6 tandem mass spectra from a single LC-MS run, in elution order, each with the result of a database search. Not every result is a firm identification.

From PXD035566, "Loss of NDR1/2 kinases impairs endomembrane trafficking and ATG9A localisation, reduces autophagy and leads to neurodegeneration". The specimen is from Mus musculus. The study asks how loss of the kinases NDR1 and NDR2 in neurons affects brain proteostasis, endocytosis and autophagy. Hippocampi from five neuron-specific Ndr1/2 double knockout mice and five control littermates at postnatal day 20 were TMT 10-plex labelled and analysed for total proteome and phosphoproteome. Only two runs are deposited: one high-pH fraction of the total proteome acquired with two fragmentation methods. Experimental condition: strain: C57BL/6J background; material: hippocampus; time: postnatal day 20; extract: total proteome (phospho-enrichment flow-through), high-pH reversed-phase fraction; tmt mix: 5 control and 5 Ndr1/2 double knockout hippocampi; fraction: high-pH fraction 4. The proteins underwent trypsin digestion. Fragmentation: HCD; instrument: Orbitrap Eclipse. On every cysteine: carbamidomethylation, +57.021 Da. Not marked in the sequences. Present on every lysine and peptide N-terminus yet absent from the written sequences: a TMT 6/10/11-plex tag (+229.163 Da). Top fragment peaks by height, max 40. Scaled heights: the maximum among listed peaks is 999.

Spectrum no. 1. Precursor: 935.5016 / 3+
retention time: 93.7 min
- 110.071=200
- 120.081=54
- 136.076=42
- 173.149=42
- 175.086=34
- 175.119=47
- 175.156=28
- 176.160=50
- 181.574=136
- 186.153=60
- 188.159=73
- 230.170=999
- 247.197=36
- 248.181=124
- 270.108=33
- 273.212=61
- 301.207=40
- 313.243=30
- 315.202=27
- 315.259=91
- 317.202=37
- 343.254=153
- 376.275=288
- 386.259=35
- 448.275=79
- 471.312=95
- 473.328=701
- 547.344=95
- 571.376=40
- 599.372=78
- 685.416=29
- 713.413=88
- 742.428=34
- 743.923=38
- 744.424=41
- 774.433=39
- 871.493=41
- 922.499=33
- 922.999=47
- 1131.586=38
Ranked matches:
1) LQQNPGKFDELDMSPGDPK isolated at M+1: almost certain
PTMs: only the fixed ones
Protein match: TBC1 domain family member 10A (Tbc1d10a, P58802)
Location: 131-149
Peak annotations: 376.275 (y1) | 473.328 (y2) | 742.428 (y5) | 343.254 (b1) | 471.312 (b2) | 599.372 (b3) | 713.413 (b4) | 743.923 (b9(2+)) | 922.499 (b12(2+)) | 315.259 (a1) | 571.376 (a3) | 685.416 (a4) | 270.108 (internal PGD) | 774.433 (internal PGKFD) | 120.081 (Imm-F) | 230.170 (intact tag) | 744.424 (b9(2+)+i) | 922.999 (b12(2+)+i)

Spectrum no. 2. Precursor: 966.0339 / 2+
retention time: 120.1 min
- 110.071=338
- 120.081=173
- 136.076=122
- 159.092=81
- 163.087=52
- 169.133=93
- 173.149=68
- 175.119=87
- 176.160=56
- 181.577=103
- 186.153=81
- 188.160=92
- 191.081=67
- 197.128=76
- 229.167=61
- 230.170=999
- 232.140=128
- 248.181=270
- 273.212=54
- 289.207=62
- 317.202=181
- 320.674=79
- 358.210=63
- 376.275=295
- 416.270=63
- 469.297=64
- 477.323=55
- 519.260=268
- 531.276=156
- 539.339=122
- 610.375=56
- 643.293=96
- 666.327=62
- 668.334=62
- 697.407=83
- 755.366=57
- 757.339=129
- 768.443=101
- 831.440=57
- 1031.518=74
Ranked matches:
1) SSDFPLSVDTIYK isolated at M+1: more likely than not
Peak annotations: 376.275 (y1) | 539.339 (y2) | 317.202 (b1) | 519.260 (b3) | 666.327 (b4) | 697.407 (y10-H2O(2+)) | 289.207 (a1) | 358.210 (internal FPL) | 120.081 (Imm-F) | 136.076 (Imm-Y) | 230.170 (intact tag)

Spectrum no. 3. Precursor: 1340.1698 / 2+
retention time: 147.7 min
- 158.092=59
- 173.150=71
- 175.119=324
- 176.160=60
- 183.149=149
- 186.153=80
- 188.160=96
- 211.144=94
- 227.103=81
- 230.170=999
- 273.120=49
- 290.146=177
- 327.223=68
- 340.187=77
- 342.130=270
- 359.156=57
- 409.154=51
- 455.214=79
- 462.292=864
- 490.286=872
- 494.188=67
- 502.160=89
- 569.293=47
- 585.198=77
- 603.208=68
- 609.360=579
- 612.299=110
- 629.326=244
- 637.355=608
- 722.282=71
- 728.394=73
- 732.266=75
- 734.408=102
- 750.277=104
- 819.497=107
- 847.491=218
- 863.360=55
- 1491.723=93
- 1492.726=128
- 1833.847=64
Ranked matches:
1) PYFPIPEDCTFIQNVPLEDR: almost certain
PTMs: only the fixed ones
Error: -0.1 ppm
Protein match: Heterogeneous nuclear ribonucleoprotein U (Hnrnpu, Q8VEK3)
Location: 441-460
Peak annotations: 175.119 (y1) | 290.146 (y2) | 629.326 (y5) | 728.394 (y6) | 1491.723 (y12) | 327.223 (b1) | 490.286 (b2) | 637.355 (b3) | 734.408 (b4) | 847.491 (b5) | 158.092 (y1-NH3) | 273.120 (y2-NH3) | 612.299 (y5-NH3) | 462.292 (a2) | 609.360 (a3) | 819.497 (a5) | 183.149 (internal PI-CO) | 211.144 (internal PI) | 227.103 (internal PE) | 340.187 (internal IPE) | 342.130 (internal PED) | 409.154 (internal CTF) | 455.214 (internal IPED) | 502.160 (internal PEDC) | 603.208 (internal PEDCT) | 750.277 (internal PEDCTF) | 230.170 (intact tag) | 1492.726 (y12+i)

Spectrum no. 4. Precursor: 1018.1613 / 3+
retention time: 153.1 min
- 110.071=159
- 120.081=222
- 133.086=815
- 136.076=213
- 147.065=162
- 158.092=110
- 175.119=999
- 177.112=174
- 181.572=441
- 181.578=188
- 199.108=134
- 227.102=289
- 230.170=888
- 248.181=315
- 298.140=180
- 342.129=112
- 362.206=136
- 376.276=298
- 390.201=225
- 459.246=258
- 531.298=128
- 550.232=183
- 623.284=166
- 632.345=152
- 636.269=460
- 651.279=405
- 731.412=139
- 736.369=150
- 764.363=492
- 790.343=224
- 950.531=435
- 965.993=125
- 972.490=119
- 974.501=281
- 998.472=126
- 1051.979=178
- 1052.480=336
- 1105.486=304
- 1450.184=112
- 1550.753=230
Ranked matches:
1) CCTLPEDQRLPCVEDYLSAILN[+0.9840]R: highly likely
PTMs: deamidation on N22
Error: -1.5 ppm
Protein match: Albumin (Alb, P07724)
Location: 461-483
Peak annotations: 175.119 (y1) | 950.531 (y8) | 1550.753 (y13) | 974.501 (y16(2+)) | 390.201 (b1) | 550.232 (b2) | 651.279 (b3) | 764.363 (b4) | 1105.486 (b7) | 1051.979 (b15(2+)) | 158.092 (y1-NH3) | 965.993 (y16-NH3(2+)) | 362.206 (a1) | 623.284 (a3) | 736.369 (a4) | 199.108 (internal PE-CO) | 227.102 (internal PE) | 342.129 (internal PED) | 136.076 (Imm-Y) | 230.170 (intact tag) | 1052.480 (b15(2+)+i)

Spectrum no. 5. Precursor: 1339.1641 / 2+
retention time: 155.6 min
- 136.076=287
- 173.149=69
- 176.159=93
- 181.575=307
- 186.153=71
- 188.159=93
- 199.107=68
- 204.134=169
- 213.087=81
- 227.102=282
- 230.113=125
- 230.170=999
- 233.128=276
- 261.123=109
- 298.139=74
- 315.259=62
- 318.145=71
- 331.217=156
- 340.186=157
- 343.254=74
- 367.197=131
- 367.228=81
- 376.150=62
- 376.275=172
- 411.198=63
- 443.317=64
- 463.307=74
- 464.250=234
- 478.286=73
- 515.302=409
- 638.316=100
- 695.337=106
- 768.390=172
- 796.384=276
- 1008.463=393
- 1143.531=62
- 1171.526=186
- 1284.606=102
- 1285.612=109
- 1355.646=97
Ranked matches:
1) LGDPVYDSTITESMDDMLSK isolated at M+2: more likely than not
Peak annotations: 376.275 (y1) | 463.307 (y2) | 1284.606 (y9) | 343.254 (b1) | 515.302 (b3) | 315.259 (a1) | 136.076 (Imm-Y) | 230.170 (intact tag) | 1285.612 (y9+i)

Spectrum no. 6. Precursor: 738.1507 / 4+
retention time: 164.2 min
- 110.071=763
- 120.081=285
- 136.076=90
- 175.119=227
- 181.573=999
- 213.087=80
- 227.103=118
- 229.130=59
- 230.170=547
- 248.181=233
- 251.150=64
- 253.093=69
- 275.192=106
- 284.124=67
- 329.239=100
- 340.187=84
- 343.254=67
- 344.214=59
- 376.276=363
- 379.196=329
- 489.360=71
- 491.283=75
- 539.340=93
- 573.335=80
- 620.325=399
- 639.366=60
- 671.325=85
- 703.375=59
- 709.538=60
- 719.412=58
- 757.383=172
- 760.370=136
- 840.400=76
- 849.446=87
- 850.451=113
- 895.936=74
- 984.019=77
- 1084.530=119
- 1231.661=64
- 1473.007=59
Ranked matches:
1) NFEHLIPDAPELIHDFLVN[+0.9840]EK: more likely than not
Peak annotations: 376.276 (y1) | 719.412 (y4) | 1231.661 (y8) | 984.019 (y15(2+)) | 344.214 (b1) | 491.283 (b2) | 620.325 (b3) | 757.383 (b4) | 379.196 (b4(2+)) | 284.124 (internal PDA) | 340.187 (internal PEL) | 110.071 (Imm-H) | 120.081 (Imm-F) | 230.170 (intact tag)